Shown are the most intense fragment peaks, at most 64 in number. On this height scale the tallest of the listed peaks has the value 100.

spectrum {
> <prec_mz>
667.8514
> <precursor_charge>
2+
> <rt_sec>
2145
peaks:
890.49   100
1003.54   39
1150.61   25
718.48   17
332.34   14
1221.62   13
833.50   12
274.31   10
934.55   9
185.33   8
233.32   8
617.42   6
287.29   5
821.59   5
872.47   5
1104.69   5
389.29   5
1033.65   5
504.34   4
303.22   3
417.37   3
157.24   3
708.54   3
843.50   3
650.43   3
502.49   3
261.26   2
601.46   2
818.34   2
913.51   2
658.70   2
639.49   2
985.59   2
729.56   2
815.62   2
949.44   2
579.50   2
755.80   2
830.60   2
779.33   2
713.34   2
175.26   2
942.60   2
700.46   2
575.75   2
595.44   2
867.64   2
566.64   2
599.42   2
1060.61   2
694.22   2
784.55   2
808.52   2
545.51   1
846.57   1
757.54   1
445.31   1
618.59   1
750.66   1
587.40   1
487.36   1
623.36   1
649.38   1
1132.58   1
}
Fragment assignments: 175.26 = y1+ +R | 274.31 = y2+ +V | 389.29 = y3+ +D | 504.34 = y4+ +D | 833.50 = y7+ +DTL | 890.49 = y8+ +G | 1003.54 = y9+ +I | 1150.61 = y10+ +F | 1221.62 = y11+ +A | 185.33 = b2+ +IA | 332.34 = b3+ +F | 872.47 = y8-H2O+ | 985.59 = y9-H2O+ | 1033.65 = a10+ | 718.48 = y6+ or b7+
Assignment: IAFIGDTLDDVR (confidence 99%)
Mods: none; Calculated mass: 1333.6878 Da; Error: +0.3 ppm; Cleavages seen: 9 of 11; Measured neutral mass: 1333.688 Da; Stretches of unproven order: D6-L8

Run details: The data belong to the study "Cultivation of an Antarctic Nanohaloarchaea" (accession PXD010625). Sample details: run type: fraction series; organism: Candidatus Nanohaloarchaeum antarcticus with Halorubrum lacusprofundi (enrichment co-culture); material: cells (whole cell protein extract); extract: SDS-PAGE gel slice, in-gel trypsin digest; fraction: gel slice below 52 kDa. The protease used was trypsin. Spectra from Orbitrap Fusion Lumos. Expect fragment mass errors of up to 0.5 m/z.